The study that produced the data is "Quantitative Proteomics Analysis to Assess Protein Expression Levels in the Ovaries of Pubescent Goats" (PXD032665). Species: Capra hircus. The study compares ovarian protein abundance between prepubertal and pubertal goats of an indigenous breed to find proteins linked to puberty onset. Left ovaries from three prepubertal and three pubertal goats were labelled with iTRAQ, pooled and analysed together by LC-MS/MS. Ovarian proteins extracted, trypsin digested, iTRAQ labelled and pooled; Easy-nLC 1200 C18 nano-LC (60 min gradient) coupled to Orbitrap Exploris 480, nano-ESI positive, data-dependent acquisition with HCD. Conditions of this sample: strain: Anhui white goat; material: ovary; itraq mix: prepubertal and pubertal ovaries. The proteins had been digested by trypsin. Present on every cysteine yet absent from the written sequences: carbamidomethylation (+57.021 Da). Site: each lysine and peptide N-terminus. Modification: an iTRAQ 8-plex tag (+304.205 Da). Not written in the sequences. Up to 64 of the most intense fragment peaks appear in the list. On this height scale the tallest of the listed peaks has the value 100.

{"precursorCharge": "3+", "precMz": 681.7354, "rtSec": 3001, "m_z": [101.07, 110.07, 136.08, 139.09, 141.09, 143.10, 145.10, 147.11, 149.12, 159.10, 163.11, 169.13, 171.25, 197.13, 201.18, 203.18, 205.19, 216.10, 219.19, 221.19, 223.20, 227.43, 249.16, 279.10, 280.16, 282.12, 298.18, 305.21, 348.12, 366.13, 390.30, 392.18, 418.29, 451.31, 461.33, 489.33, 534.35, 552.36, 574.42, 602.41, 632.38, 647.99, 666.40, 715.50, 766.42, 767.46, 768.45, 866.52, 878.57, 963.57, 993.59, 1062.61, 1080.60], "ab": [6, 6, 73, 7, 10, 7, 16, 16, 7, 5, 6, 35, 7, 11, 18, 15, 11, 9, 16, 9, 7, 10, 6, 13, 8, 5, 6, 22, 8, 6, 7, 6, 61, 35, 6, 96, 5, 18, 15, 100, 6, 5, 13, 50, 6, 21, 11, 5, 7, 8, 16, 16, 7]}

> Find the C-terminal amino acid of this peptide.
Lysine, i.e. K.

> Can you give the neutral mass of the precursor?
Mass (neutral) 2042.184 Da, computed as (m/z − 1.00728) × 3.

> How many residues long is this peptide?
It contains 13 residues.

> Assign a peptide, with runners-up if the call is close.
1. IAIIYDSPVTNTK 99%

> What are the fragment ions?
immonium Y = 136.08, int PV-CO = 169.13, int PV = 197.13, int TN = 216.10, int YD = 279.10, int PVT-H2O = 280.16, int PVT = 298.18, cleaved tag = 305.21, a1 = 390.30, int IYD = 392.18, b1 = 418.29, y1 = 451.31, a2 = 461.33, b2 = 489.33, y2-H2O = 534.35, y2 = 552.36, a3 = 574.42, b3 = 602.41, y3 = 666.40, b4 = 715.50, y4 = 767.46, y5 = 866.52, b5 = 878.57, y6 = 963.57, b6 = 993.59, b7-H2O = 1062.61, b7 = 1080.60